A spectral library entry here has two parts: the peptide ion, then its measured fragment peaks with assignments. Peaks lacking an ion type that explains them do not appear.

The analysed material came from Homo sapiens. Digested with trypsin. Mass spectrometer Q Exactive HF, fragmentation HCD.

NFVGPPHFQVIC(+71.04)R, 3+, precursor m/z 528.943
110.072 ... 20.47% imm H
120.081 ... 81.10% imm F
127.087 ... 33.84% GP-CO internal
155.081 ... 21.30% GP internal
158.092 ... 5.33% y1-NH3
175.087 ... 13.56% y2++
175.119 ... 25.00% y1
234.124 ... 100.00% a2
235.121 ... 9.80% PH internal
245.093 ... 4.84% b2-NH3
262.119 ... 27.61% b2
285.133 ... 3.72% HF internal
344.157 ... 3.77% b3-NH3
349.164 ... 6.45% y2
361.188 ... 16.49% b3
389.193 ... 6.41% GPPH internal
462.246 ... 9.64% y3
487.258 ... 19.68% y7++
535.782 ... 18.40% y8++
561.318 ... 10.81% y4
584.309 ... 65.43% y9++
612.819 ... 50.98% y10++
662.354 ... 23.82% y11++
689.377 ... 24.79% y5
836.446 ... 42.24% y6
973.505 ... 31.35% y7
1070.558 ... 71.00% y8
Probability: 90%

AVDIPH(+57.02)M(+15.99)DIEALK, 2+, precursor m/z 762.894
110.072 ... 21.89% imm H
129.102 ... 57.56% y1-H2O
130.086 ... 31.55% y1-NH3
143.118 ... 29.41% a2
147.113 ... 51.13% y1
171.113 ... 34.68% b2
201.124 ... 20.36% DI-CO internal
229.118 ... 4.64% DI internal
258.146 ... 5.96% a3
260.198 ... 15.89% y2
286.140 ... 100.00% b3
292.140 ... 11.43% PH(+57.02) internal
331.234 ... 11.56% y3
483.257 ... 8.95% y8-CH4SO++
515.256 ... 11.90% y8++
531.783 ... 35.24% y9-CH4SO++
563.782 ... 43.87% y9++
573.359 ... 6.44% y5
620.320 ... 8.55% y10++
667.288 ... 6.86% PH(+57.02)M(+15.99)DI internal
730.892 ... 27.35% parent-CH4SO++
754.380 ... 17.78% parent-NH3++
796.333 ... 7.58% PH(+57.02)M(+15.99)DIE internal
835.419 ... 7.40% y7
965.499 ... 7.00% y8-CH4SO
1029.504 ... 8.76% y8
1062.561 ... 52.73% y9-CH4SO
1065.506 ... 5.78% b9
1126.556 ... 46.05% y9
1130.556 ... 7.16% b10-CH4SO
1194.547 ... 6.99% b10
1201.591 ... 8.20% b11-CH4SO
1265.582 ... 10.03% b11
1314.663 ... 4.76% b12-CH4SO
1378.664 ... 5.16% b12
Probability: 85%

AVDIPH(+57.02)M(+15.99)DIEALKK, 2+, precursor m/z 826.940
129.102 ... 82.18% y1-H2O
130.087 ... 8.04% y1-NH3
143.118 ... 13.80% a2
147.113 ... 16.47% y1
171.113 ... 12.18% b2
242.188 ... 10.17% LK internal
257.198 ... 4.54% y2-H2O
275.208 ... 20.38% y2
286.140 ... 100.00% b3
292.139 ... 9.25% PH(+57.02) internal
371.230 ... 17.63% a4
388.294 ... 5.87% y3
399.225 ... 6.96% b4
459.328 ... 9.74% y4
547.306 ... 8.19% y9-CH4SO++
554.206 ... 4.13% PH(+57.02)M(+15.99)D internal
579.307 ... 19.02% y9++
595.830 ... 43.80% y10-CH4SO++
618.824 ... 5.09% y10-H2O++
627.829 ... 89.31% y10++
652.374 ... 10.58% y11-CH4SO++
667.289 ... 4.26% PH(+57.02)M(+15.99)DI internal
684.371 ... 18.04% y11++
690.361 ... 6.49% b6
701.457 ... 9.87% y6
709.887 ... 5.76% y12-CH4SO++
741.880 ... 9.99% y12++
791.414 ... 6.66% y13++
794.939 ... 69.97% parent-CH4SO++
796.327 ... 4.86% PH(+57.02)M(+15.99)DIE internal
798.457 ... 20.79% y7-H2O
816.489 ... 4.76% y7
818.429 ... 6.60% parent-NH3++
952.428 ... 7.59% b8
963.520 ... 8.94% y8
1065.514 ... 5.07% b9
1157.610 ... 7.77% y9
1190.653 ... 49.37% y10-CH4SO
1194.566 ... 8.97% b10
1201.585 ... 11.98% b11-CH4SO
1236.659 ... 4.60% y10-H2O
1254.654 ... 61.73% y10
1265.577 ... 17.78% b11
1314.663 ... 14.80% b12-CH4SO
1378.667 ... 20.49% b12
Probability: 90%